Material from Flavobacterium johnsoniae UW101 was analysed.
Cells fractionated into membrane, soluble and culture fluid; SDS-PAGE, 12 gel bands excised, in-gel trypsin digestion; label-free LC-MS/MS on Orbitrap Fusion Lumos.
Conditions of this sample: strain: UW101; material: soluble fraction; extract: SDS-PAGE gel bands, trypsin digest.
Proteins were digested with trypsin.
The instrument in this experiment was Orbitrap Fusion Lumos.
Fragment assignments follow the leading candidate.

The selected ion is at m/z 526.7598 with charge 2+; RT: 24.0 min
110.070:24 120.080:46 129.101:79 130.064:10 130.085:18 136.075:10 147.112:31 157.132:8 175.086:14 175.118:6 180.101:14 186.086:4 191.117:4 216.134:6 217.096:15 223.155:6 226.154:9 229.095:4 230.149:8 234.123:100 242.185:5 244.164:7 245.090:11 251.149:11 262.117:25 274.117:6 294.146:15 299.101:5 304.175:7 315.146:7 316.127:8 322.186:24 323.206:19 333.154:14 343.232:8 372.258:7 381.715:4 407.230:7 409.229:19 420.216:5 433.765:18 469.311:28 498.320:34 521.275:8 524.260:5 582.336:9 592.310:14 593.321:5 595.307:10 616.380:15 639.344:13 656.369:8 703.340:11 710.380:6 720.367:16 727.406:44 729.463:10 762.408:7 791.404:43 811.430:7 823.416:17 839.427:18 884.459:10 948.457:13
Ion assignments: y1 +K at 147.112; y2 +M(ox) at 294.146; y3 +L at 407.230; y4 +N at 521.275; y5 +A at 592.310; y6 +Q at 720.367; y7 +A at 791.404; b2 +NF at 262.117; b3 +A at 333.154; y1-H2O at 129.101; y1-NH3 at 130.085; y2-CH4SO at 230.149; y3-CH4SO at 343.232; y6-CH4SO at 656.369; y6-NH3 at 703.340; y7-CH4SO at 727.406; b2-NH3 at 245.090; b3-H2O at 315.146; b3-NH3 at 316.127; a2 at 234.123; Imm-F at 120.080
Best match: NFAQANLM(ox)K
Confidence in the match: 99%
Other candidates: none
Mods: oxidation on M8
Chemical formula: C45H73N13O14S
Calculated mass: 1051.5121 Da
Intensity explained: 52%
Cleavages seen: 7 of 8
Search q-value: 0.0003
Protein: Tetratricopeptide TPR_2 repeat protein (Fjoh_2246, A5FHQ3)
Species: Flavobacterium johnsoniae
Neutral mass: 1051.505 Da
Likely interfering peptide: ALHLFPPKK, 2+, precursor 525.82. Ions: b3 at 322.186; y3 at 372.258; y4 at 469.311; b5 at 582.336; y5 at 616.380; y6 at 729.463